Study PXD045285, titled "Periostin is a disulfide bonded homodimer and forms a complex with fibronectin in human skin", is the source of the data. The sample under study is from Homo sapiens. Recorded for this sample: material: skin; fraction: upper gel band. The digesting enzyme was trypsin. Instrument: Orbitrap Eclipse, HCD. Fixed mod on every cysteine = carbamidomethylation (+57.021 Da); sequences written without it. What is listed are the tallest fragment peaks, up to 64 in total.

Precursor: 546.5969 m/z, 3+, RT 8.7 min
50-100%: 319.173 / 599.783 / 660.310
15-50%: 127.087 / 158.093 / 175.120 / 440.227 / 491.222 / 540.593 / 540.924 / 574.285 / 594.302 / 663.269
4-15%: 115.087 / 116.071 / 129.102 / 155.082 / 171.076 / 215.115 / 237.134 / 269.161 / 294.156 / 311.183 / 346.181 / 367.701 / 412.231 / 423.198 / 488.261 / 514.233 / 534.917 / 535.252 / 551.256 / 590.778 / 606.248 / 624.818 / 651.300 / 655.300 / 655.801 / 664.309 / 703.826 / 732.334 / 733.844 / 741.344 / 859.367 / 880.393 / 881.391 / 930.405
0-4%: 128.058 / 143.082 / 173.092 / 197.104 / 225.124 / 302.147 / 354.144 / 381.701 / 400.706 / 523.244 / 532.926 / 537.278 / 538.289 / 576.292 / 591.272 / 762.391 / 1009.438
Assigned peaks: y1 +R (175.12), y3 +SG (319.17), y5 +GD (491.22), y6 +D (606.25), y7 +G (663.27), y12^2+ (551.26), y13^2+ +P (599.78), y14^2+ +E (664.31), b2 +GP (155.08), b3 +R (311.18), b4 +E (440.23), b5 +P (537.28), b6 +G (594.30), b7^2+ +P (346.18), b8 +A (762.39), b8^2+ (381.70), b10^2+ +GR (488.26), b12^2+ +GD (574.29), b14^2+ +GD (660.31), b15^2+ +S (703.83), b16^2+ +G (732.33), y1-17 (158.09), y2-17 (215.12), y3-17 (302.15), y9-17 (859.37), y10-17 (930.41), y11-17^2+ (514.23), y13-18^2+ (590.78), y13-17^2+ (591.27), y14-18^2+ (655.30), y15-17^2+ (733.84), b3-17 (294.16), b4-17 (423.20), b6-18 (576.29), b14-18^2+ (651.30), a2 (127.09), a4 (412.23), p-18^3+ (540.59), p-17^3+ (540.92), y14-18^2+ isotope (655.80)
Suggested sequence: GPREPGPAGRGDGDSGR
Match confidence: 99%
Modifications: none; Precursor error: +1.4 ppm; Source protein: Epiplakin (EPPK1, P58107); Protein's organism: Homo sapiens; Measured neutral mass: 1636.769 Da